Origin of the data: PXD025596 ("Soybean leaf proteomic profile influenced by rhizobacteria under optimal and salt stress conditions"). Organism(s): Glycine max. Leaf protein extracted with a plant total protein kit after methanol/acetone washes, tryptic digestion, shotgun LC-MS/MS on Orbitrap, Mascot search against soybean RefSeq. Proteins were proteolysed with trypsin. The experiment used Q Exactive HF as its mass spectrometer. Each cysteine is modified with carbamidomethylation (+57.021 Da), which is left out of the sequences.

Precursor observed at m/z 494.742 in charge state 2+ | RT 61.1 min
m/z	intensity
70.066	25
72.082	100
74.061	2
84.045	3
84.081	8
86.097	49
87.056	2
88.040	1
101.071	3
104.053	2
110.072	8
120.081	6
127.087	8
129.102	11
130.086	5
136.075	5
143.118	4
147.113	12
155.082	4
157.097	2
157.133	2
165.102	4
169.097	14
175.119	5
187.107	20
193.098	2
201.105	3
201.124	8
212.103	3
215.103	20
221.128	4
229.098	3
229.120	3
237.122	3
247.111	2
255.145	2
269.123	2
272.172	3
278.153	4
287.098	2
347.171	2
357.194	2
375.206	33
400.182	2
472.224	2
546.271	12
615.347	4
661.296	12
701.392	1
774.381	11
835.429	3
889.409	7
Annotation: 147.11 y1 +K, 278.15 y2 +M, 375.21 y3 +P, 546.27 y5 +GN, 661.30 y6 +D, 774.38 y7 +L, 889.41 y8 +D, 215.10 b2 +VD, 129.10 y1-H2O, 130.09 y1-NH3, 357.19 y3-H2O, 472.22 y4-NH3, 187.11 a2, 201.12 internal-DL-CO, 212.10 internal-NP, 229.12 internal-DL, 269.12 internal-GNP, 287.10 internal-DGN, 400.18 internal-LDGN, 70.07 Imm-P, 72.08 Imm-V, 84.08 Imm-K-NH3, 86.10 Imm-L/I, 87.06 Imm-N, 88.04 Imm-D, 104.05 Imm-M
Peptide call: VDLDGNPMK, probability 0.99
Formula: C41H69N11O15S
Calculated mass: 987.4695 Da
Intensity explained: 78%
Bond coverage: 7 of 8
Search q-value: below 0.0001
From protein: NAD-dependent epimerase/dehydratase domain-containing protein (GLYMA_12G084100, A0A0R0H2Q4)
Location: 4-12
Residues the ladder does not order: G5-N6